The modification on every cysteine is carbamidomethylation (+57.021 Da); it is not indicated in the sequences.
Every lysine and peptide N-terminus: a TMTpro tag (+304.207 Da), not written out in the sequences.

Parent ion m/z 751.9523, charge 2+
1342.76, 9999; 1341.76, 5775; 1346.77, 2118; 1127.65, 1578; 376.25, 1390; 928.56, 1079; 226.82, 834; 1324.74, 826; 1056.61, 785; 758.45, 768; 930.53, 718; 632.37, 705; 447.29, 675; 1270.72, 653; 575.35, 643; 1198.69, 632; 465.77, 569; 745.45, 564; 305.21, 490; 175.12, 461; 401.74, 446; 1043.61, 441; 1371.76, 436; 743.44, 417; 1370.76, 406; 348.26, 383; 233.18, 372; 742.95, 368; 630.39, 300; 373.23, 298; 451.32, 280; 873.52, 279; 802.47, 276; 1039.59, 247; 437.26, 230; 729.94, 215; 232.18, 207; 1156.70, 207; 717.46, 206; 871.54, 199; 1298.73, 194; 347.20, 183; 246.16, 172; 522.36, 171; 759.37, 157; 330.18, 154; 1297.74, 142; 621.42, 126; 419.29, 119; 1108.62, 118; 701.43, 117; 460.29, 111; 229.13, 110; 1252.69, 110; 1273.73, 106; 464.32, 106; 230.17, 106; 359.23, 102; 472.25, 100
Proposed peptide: AAQGIGAGLLTAR [0.99]
Formula: C59[13C]7H116N18[15N]2O19 | Monoisotopic mass: 1501.8901 Da | Backbone bonds with an ion: 12 of 12 | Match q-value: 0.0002 | Precursor neutral mass: 1501.890 Da
Annotated peaks: y12 (1127.65) | b1 (376.25) | y10 (928.56) | y11 (1056.61) | y8 (758.45) | b8 (930.53) | b4 (632.37) | b2 (447.29) | b3 (575.35) | b5 (745.45) | tag ion (305.21) | y1 (175.12) | b9 (1043.61) | parent-NH3^2 (743.44) | a1 (348.26) | parent-H2O^2 (742.95) | y6 (630.39) | b7 (873.52) | b6 (802.47) | y11-NH3 (1039.59) | b10 (1156.70) | a5 (717.46) | y9 (871.54) | y3 (347.20) | y2 (246.16) | y3-NH3 (330.18) | a2 (419.29) | y7 (701.43) | y4 (460.29) | y2-NH3 (229.13)

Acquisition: Proteolytic enzyme: trypsin. The instrument used was Orbitrap Fusion Lumos.